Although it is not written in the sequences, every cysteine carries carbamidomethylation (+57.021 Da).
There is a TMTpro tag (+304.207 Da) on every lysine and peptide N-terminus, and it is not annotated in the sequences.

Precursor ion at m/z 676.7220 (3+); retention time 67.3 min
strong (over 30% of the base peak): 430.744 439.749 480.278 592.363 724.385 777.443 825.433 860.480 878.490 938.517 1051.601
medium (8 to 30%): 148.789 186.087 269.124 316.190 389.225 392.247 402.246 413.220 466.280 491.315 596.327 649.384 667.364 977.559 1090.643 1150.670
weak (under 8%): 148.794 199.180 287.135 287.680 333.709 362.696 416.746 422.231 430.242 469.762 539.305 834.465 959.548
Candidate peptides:
- SVTGQTVLITGAGHGIGR (prob. 99%)
Modifications: only the fixed ones
Molecular formula: C81[13C]7H151N25[15N]2O27
Theoretical neutral mass: 2027.1448 Da
Matched intensity: 74%
Bonds covered: 14 of 17
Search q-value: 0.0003
Protein match: 17-beta-hydroxysteroid dehydrogenase 13 (Hsd17b13, Q8VCR2)
Species: Mus musculus
Neutral mass: 2027.144 Da
Peak annotations:
int(GQ)	186.087
int(TGQ-H2O)	269.124
int(TGQ)	287.135
y8++	362.696
b1	392.247
y4	402.246
y9++	413.220
y10++	469.762
b2	491.315
y5	539.305
b3	592.363
y6	596.327
b4	649.384
y7	667.364
y8	724.385
b5	777.443
y9	825.433
b6-H2O	860.480
b6	878.490
y10	938.517
b7-H2O	959.548
b7	977.559
y11	1051.601
b8	1090.643
y12	1150.670

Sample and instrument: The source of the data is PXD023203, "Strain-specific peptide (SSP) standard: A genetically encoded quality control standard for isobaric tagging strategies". The sample was taken from Mus musculus. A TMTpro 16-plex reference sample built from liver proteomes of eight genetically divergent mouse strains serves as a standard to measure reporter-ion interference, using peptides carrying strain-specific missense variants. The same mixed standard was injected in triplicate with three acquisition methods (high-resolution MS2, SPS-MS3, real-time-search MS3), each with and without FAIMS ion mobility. The sample: material: liver; mixed channels: liver from 8 mouse strains (129S1/SvImJ, A/J, C57BL/6J, CAST/EiJ, NOD/ShiLtJ, NZO/HlLtJ, PWK/PhJ, WSB/EiJ). Digestion enzyme: trypsin. Tandem mass spectra were obtained on Orbitrap Eclipse by means of HCD fragmentation.